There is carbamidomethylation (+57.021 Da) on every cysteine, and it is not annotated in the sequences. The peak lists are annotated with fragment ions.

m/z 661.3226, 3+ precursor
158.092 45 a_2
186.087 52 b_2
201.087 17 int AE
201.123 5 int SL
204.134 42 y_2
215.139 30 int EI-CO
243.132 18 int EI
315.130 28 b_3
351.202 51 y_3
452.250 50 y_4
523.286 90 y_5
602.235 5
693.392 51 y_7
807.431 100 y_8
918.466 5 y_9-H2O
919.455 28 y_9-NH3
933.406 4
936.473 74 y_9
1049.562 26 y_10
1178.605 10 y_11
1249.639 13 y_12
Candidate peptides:
* NAESMSLAEIENGIATFGK, probability 99%
Molecular formula: C84H136N22O31S
Intensity explained: 99%
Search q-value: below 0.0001
Order not fixed by the main ion series: N1-A2, S4-L7, G13-I14, G18-K19

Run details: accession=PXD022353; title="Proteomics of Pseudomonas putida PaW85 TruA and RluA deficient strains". Sampled organism(s): Pseudomonas putida KT2440. Sample conditions: strain: PaW85 (KT2440 isogenic); material: whole cells; genotype: rluA deletion; medium: M9 glucose + casamino acids; time: mid-log phase. The enzyme used for digestion was trypsin. The data come from LTQ Orbitrap XL.